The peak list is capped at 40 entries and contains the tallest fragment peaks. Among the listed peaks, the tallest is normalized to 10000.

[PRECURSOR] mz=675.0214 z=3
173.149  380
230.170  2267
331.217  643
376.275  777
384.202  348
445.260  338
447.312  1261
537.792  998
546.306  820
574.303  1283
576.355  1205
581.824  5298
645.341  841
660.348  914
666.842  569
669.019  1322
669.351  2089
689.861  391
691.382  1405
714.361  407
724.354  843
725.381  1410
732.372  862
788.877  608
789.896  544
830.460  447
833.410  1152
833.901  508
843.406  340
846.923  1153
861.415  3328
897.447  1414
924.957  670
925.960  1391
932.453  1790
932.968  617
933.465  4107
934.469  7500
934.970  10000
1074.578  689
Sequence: (+229.16)-TNEASEAPFRDEAK(+229.16) [0.99]
Elemental formula: C81[13C]8H141N21[15N]2O30; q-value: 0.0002; Source protein: Probable endonuclease LCL3 (CTHT_0013430, G0S1F7); Residues: 353-366; Stretches of unproven order: P8-R10
Assigned peaks:
230.170,intact tag
331.217,b1
376.275,y1
445.260,b2
447.312,y2
537.792,y7-NH3(2+)
546.306,y7(2+)
574.303,b3
576.355,y3
581.824,y8(2+)
645.341,b4
666.842,b10(2+)
669.019,p-H2O(3+)
669.351,p-NH3(3+)
689.861,y10(2+)
691.382,y4
714.361,b5-H2O
724.354,b11(2+)
725.381,y11(2+)
732.372,b5
788.877,b12(2+)
789.896,y12(2+)
830.460,y5-NH3
843.406,b6-H2O
846.923,y13(2+)
861.415,b6
932.453,b7
1074.578,y7-NH3

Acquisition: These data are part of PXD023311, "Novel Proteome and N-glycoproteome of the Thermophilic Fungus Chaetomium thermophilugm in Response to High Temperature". Species sampled: Thermochaetoides thermophila. Recorded for this sample: strain: CGMCC 3.17990; material: mycelium; medium: CCM medium; time: 3 days growth; temperature: 30, 50 and 55 °C mixed in one TMT set; fraction: 3. Digestion enzyme: trypsin. Fragmentation by HCD; spectra measured on Q Exactive Plus.